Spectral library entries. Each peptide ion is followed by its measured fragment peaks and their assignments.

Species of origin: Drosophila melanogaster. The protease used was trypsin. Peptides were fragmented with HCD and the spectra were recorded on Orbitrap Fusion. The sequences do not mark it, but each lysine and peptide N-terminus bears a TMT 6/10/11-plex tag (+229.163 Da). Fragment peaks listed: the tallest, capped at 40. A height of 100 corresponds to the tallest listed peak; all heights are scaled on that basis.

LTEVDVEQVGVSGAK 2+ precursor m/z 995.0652
m=787.440;h=100 b5,
m=230.170;h=91 tag ion,
m=747.456;h=62 y6,
m=573.344;h=53 b3,
m=591.366;h=52 y4,
m=376.275;h=40 y1,
m=1015.550;h=36 b7,
m=1143.609;h=34 b8,
m=343.254;h=33 b1,
m=886.508;h=30 b6,
m=504.334;h=29 y3,
m=846.525;h=26 y7,
m=672.413;h=24 b4,
m=315.259;h=21 a1,
m=1103.625;h=19 y9,
m=1202.693;h=18 y10,
m=444.302;h=18 b2,
m=974.583;h=18 y8,
m=1242.678;h=16 b9,
m=1299.699;h=14 b10,
m=545.349;h=13 a3,
m=690.435;h=12 y5,
m=1317.720;h=12 y11,
m=447.313;h=12 y2,
m=986.063;h=8 p-H2O(2+),
m=1831.999;h=8,
m=644.418;h=8 a4,
m=1032.578;h=7,
m=1398.768;h=7 b11,
m=1646.877;h=7 y14,
m=957.556;h=7 y8-NH3,
m=1115.614;h=6 a8,
m=1416.788;h=6 y12,
m=248.181;h=6,
m=188.160;h=5,
m=858.513;h=5 a6,
m=176.160;h=5,
m=400.275;h=5,
m=416.307;h=4 a2,
m=715.455;h=4
Certainty: 99%

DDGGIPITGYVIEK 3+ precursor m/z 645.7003
m=687.351;h=100 b5,
m=618.403;h=58 y3,
m=505.318;h=49 y2,
m=376.276;h=34 y1,
m=136.076;h=32 Imm-Y,
m=460.224;h=29 b2,
m=659.357;h=28 a5,
m=574.267;h=24 b4,
m=717.471;h=19 y4,
m=230.170;h=19 tag ion,
m=1055.557;h=14 b9,
m=294.181;h=13 internal PIT-H2O,
m=949.458;h=13,
m=897.489;h=11 b7,
m=183.149;h=11 internal IP-CO,
m=523.846;h=10,
m=878.421;h=10,
m=392.705;h=9,
m=693.341;h=9,
m=523.344;h=8,
m=764.378;h=8,
m=345.197;h=7 b1,
m=937.556;h=6 y6,
m=473.810;h=6,
m=312.192;h=5 internal PIT,
m=211.144;h=5 internal IP,
m=322.140;h=5 internal TGY,
m=1039.607;h=5 y7 iso1,
m=1038.604;h=5 y7,
m=487.308;h=5 y2-H2O,
m=475.233;h=4,
m=185.165;h=4,
m=504.282;h=4,
m=580.388;h=4,
m=1048.527;h=4,
m=1219.624;h=4,
m=193.097;h=4,
m=363.208;h=4,
m=880.534;h=4 y5,
m=869.493;h=3 a7
Certainty: 99%

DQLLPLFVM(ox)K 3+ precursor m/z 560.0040
m=699.423;h=100 b4,
m=586.339;h=92 b3,
m=473.255;h=57 b2,
m=459.312;h=52 y2-CH4SO,
m=376.275;h=44 y1,
m=523.310;h=38 y2,
m=120.081;h=36 Imm-F,
m=558.380;h=33 y3-CH4SO,
m=705.449;h=24 y4-CH4SO,
m=183.149;h=23 internal LP-CO,
m=909.560;h=23 b6,
m=558.344;h=22 a3,
m=622.379;h=22 y3,
m=230.170;h=18 tag ion,
m=211.144;h=17 internal LP,
m=769.447;h=13 y4,
m=671.428;h=12 a4,
m=915.585;h=10 y6-CH4SO,
m=219.149;h=9 internal FV-CO,
m=345.197;h=8 b1,
m=796.476;h=7 b5,
m=358.212;h=7 internal PLF,
m=230.160;h=7 y2-CH4SO(2+),
m=445.260;h=6 a2,
m=311.693;h=6 y3(2+),
m=881.565;h=6 a6,
m=463.307;h=6,
m=350.215;h=5,
m=819.535;h=5 y5-CH4SO iso1,
m=818.533;h=5 y5-CH4SO,
m=279.694;h=5 y3-CH4SO(2+),
m=1057.630;h=5,
m=432.288;h=4,
m=262.159;h=4 y2(2+),
m=166.086;h=4,
m=399.243;h=3,
m=629.390;h=3,
m=247.144;h=3 internal FV,
m=628.386;h=3,
m=515.302;h=3
Certainty: 99%

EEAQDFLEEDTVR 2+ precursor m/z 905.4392
m=802.379;h=100 b5,
m=375.235;h=81 y3,
m=1008.500;h=60 y8,
m=175.119;h=47 y1,
m=488.255;h=47 b2,
m=230.170;h=45 tag ion,
m=949.447;h=44 b6,
m=359.213;h=36 b1,
m=559.293;h=24 b3,
m=619.305;h=24 y5,
m=490.262;h=22 y4,
m=1652.746;h=22,
m=687.351;h=21 b4,
m=1062.531;h=20 b7,
m=331.218;h=20 a1,
m=1654.753;h=19,
m=460.261;h=19 a2,
m=1322.623;h=17 y11,
m=1191.574;h=15 b8,
m=1435.644;h=13 b10,
m=1451.666;h=12 y12,
m=120.081;h=12 Imm-F,
m=1123.527;h=11 y9,
m=274.187;h=9 y2,
m=1651.745;h=9,
m=861.432;h=9 y7,
m=896.434;h=9 p-H2O(2+),
m=748.348;h=8 y6,
m=659.357;h=8 a4,
m=257.161;h=8 y2-NH3,
m=531.298;h=7 a3,
m=331.209;h=7,
m=158.093;h=7 y1-NH3,
m=173.129;h=7,
m=1251.586;h=7 y10,
m=921.452;h=6 a6,
m=473.236;h=6 y4-NH3,
m=1320.616;h=6 b9,
m=358.208;h=5 y3-NH3,
m=401.693;h=5
Certainty: 99%